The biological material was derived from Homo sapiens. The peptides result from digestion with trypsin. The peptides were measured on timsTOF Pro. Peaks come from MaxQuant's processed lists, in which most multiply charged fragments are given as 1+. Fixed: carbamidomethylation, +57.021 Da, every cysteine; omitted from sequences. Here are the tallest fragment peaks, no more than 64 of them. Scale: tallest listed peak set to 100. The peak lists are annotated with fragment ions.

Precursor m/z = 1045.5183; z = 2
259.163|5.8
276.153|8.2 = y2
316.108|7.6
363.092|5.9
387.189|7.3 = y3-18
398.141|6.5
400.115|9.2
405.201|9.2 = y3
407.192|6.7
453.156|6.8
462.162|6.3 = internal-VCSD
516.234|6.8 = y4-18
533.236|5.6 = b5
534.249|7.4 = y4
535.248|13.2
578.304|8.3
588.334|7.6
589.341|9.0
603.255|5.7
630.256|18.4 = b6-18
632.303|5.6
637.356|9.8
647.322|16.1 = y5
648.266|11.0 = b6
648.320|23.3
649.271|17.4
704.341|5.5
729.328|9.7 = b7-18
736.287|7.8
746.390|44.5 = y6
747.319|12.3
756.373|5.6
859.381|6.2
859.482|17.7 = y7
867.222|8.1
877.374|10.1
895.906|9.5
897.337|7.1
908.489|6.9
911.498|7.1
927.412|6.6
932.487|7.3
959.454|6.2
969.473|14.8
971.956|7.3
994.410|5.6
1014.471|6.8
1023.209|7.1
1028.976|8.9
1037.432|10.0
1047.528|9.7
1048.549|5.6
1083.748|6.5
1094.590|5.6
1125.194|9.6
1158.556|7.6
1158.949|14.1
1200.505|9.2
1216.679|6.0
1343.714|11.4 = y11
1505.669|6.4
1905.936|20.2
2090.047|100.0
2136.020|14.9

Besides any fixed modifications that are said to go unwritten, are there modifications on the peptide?
No modifications to list.

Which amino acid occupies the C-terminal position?
K (lysine).

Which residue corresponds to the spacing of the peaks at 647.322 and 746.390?
The interval measures 99.068 and matches valine (V), residue mass 99.068.

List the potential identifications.
#1 SVVCSDVEQQVIVIEEEK (99%)

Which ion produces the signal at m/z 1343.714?
For m/z 1343.714, the assignment is y11: the last 11 residues (EQQVIVIEEEK), charge 1+.